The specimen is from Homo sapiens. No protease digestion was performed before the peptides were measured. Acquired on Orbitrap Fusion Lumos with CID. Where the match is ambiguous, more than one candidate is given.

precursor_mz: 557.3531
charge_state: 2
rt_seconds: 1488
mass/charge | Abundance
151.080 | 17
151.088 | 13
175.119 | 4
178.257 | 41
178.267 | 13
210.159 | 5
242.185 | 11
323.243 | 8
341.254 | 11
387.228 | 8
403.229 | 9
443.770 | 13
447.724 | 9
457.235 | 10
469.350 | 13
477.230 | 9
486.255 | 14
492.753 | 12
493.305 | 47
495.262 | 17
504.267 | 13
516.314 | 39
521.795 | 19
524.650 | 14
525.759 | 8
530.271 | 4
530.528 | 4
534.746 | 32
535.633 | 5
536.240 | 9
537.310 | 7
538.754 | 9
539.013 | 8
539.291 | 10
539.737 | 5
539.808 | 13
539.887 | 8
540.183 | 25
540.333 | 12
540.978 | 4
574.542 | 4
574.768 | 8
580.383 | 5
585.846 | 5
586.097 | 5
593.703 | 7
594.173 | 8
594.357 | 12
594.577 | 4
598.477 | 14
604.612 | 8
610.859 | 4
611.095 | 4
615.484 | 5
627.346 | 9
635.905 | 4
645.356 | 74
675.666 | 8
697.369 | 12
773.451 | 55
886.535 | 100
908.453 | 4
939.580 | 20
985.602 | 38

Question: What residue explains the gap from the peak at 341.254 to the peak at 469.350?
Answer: The residue mass of lysine (K) is 128.095, which matches the gap of 128.096.

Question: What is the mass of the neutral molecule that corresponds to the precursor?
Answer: Neutral mass: 1112.692 Da; formula: (m/z − 1.00728) × 2.

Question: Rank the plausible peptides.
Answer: KVLKEIVER
Assignment confidence: secure

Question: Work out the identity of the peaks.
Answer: [(175.119, "y1"), (210.159, "b2-H2O"), (242.185, "LK internal"), (323.243, "b3-H2O"), (341.254, "b3"), (387.228, "y6^2"), (403.229, "y3"), (443.770, "y7^2"), (469.350, "b4"), (493.305, "y8^2"), (516.314, "y4"), (580.383, "b5-H2O"), (627.346, "y5-H2O"), (645.356, "y5"), (773.451, "y6"), (886.535, "y7"), (939.580, "b8"), (985.602, "y8")]

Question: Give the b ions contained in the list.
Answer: b3, b4 and b8.

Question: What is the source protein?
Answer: Caprin-1 (CAPRIN1, Q14444), residues 231 to 239.

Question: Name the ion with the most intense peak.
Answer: The peak at m/z 886.535 is the ion y7, which here means the last 7 residues (LKEIVER), charge 1+.

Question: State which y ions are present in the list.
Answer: y1, y3, y4, y5, y6, y7 and y8.